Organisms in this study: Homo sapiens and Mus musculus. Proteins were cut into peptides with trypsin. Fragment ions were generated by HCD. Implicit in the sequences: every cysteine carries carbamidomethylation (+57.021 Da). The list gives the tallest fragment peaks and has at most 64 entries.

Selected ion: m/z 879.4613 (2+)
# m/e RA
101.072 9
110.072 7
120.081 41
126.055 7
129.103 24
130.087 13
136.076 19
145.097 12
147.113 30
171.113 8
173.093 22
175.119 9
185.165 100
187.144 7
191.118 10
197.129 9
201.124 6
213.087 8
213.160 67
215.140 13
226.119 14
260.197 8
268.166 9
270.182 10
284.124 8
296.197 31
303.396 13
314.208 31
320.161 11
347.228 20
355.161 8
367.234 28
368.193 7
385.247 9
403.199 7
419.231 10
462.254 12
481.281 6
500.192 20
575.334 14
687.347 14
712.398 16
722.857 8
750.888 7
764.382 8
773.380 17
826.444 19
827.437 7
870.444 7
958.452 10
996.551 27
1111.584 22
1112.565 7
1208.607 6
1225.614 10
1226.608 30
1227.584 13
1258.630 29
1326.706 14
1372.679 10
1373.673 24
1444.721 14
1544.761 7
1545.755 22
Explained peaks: 185.165 (a2); 213.160 (b2); 120.081 (immonium F); 296.197 (b3-H2O); 314.208 (b3); 147.113 (y1); 1226.608 (y11); 367.234 (b4-H2O); 996.551 (y9); 129.103 (y1-H2O); 1373.673 (y12); 1111.584 (y10); 173.093 (TA internal); 1545.755 (y14); 347.228 (y3); 826.444 (y7); 773.380 (y14²⁺); 712.398 (y6); 1444.721 (y13); 575.334 (y5); 687.347 (y12²⁺); 130.087 (y1-NH3); 215.140 (IT internal); 462.254 (y4); 145.097 (TA-CO internal); 320.161 (TAF internal); 197.129 (IT-H2O internal); 385.247 (b4); 171.113 (GL internal); 722.857 (y13²⁺); 260.197 (y2); 764.382 (y14-H2O²⁺); 870.444 (precursor-H2O²⁺); 110.072 (immonium H); 187.144 (IT-CO internal); 201.124 (SL internal); 1208.607 (y11-H2O)
Assignment: VITAFN(+0.98)DGLNHLDSLK [95%]
Modified residues: deamidation on N6; Formula: C78H124N20O26; Monoisotopic mass: 1756.8996 Da; Error: +4.8 ppm; Bond coverage: 13 of 15; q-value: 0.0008